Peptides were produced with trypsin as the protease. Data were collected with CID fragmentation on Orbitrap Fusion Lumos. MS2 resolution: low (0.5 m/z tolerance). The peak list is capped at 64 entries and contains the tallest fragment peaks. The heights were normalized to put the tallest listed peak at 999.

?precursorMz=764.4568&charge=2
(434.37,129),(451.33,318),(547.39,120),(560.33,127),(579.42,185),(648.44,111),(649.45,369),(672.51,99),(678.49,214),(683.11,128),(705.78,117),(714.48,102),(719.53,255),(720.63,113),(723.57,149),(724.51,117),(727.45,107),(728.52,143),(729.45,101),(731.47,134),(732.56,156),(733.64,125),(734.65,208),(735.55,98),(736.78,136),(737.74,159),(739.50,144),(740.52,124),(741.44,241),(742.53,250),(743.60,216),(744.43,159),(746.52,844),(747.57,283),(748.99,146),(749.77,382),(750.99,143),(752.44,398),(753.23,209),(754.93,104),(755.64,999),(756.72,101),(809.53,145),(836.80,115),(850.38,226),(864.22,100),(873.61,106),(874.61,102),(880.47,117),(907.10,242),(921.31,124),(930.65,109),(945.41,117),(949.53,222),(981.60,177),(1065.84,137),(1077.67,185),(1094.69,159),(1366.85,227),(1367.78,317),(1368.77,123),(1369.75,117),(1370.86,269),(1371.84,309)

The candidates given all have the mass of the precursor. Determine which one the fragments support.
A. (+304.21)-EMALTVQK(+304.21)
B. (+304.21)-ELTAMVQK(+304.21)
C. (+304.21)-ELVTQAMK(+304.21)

B, i.e. (+304.21)-ELTAMVQK(+304.21). Compare the matched b and y ions: 10 for A, 14 for B and 7 for C.

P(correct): 0.99
Peak assignments: precursor-H2O^2 755.64, y1 451.33, b4 719.53, b6 949.53, y3 678.49, y2 579.42, b7 1077.67, y6 981.60, y7 1094.69, y4 809.53, b1 or y1-NH3 434.37, b2 547.39, y5 880.47, b4 iso1 720.63, b3 648.44